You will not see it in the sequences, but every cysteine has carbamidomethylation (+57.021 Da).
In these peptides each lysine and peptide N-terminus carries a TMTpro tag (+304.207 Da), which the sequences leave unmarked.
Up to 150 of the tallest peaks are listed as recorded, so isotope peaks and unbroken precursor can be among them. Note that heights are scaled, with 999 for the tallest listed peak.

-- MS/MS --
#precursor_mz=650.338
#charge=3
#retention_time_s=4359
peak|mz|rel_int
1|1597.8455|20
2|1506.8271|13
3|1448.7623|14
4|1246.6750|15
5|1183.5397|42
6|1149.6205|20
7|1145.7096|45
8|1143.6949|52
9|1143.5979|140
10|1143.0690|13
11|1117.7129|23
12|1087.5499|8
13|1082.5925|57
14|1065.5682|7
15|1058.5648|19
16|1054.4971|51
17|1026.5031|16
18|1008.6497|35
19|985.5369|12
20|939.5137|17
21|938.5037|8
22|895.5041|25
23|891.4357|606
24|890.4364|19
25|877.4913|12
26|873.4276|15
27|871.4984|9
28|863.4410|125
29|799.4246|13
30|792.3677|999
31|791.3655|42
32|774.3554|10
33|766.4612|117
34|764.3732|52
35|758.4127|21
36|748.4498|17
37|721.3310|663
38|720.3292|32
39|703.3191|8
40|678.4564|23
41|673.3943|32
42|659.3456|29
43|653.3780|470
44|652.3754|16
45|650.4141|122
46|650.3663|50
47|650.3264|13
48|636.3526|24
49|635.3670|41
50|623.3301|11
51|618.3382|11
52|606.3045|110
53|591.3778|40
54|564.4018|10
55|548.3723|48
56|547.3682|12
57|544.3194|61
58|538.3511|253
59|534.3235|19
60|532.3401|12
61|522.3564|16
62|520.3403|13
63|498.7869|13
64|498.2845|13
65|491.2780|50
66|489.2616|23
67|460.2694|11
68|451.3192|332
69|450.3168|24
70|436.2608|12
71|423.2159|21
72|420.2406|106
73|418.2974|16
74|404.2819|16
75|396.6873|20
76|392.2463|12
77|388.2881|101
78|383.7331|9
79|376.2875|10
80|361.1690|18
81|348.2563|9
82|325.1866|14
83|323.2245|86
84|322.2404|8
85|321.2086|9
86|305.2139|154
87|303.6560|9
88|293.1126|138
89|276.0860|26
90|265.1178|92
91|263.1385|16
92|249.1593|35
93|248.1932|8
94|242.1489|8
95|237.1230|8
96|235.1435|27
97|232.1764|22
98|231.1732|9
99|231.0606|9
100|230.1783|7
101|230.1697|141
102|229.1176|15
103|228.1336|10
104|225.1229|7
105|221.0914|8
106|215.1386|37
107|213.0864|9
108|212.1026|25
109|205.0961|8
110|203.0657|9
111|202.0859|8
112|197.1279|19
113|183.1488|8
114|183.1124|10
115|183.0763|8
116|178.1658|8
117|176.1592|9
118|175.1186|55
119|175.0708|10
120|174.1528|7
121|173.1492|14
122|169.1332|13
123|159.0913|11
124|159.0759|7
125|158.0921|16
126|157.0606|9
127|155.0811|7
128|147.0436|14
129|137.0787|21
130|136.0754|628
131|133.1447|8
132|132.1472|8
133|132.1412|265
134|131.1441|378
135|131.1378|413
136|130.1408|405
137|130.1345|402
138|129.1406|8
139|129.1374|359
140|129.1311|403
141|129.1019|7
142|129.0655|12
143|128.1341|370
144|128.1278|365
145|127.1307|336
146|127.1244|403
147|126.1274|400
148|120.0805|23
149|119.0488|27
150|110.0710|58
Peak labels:
reporter 126.1274
reporter 127.1244
reporter 127.1307
reporter 128.1278
reporter 128.1341
reporter 129.1311
reporter 129.1374
reporter 129.1406
reporter 130.1345
reporter 130.1408
reporter 131.1378
reporter 131.1441
reporter 132.1412
reporter 132.1472
reporter 133.1447
Imm-Y 136.0754
Imm-Y iso1 137.0787
internal N[Deamidated]S-CO 175.0708
internal N[Deamidated]S 203.0657
internal LN[Deamidated] 229.1176
internal DD 231.0606
internal VY-CO 235.1435
internal VY 263.1385
internal YE-CO 265.1178
internal YE 293.1126
intact tag 305.2139
y4++ 383.7331
a1 392.2463
b1 420.2406
y1 451.3192
b2 491.2780
y2-H2O 520.3403
y2 538.3511
b3 606.3045
y3-H2O 635.3670
y3-NH3 636.3526
y3 653.3780
b4-H2O 703.3191
b4 721.3310
y4-H2O 748.4498
a5 764.3732
y4 766.4612
b5-H2O 774.3554
b5 792.3677
a6 863.4410
b6-H2O 873.4276
y5-H2O 877.4913
b6 891.4357
y5 895.5041
a7 1026.5031
b7 1054.4971
y6 1058.5648
b8 1183.5397
Top candidate: DADDAVYELN[Deamidated]SK [99%]
Mods: deamidation on N10
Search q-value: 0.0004
From protein: Serine/arginine-rich splicing factor 6 (Srsf6, Q3TWW8)
Position in protein: 47-58
Species: Mus musculus
Observed mass: 1947.992 Da
Order not fixed by the main ion series: none

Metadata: Material from Mus musculus was analysed. Recorded for this sample: material: chondrocytes; extract: total protein (unenriched); fraction: 10. The digestion used trypsin. Instrument = Orbitrap Fusion Lumos.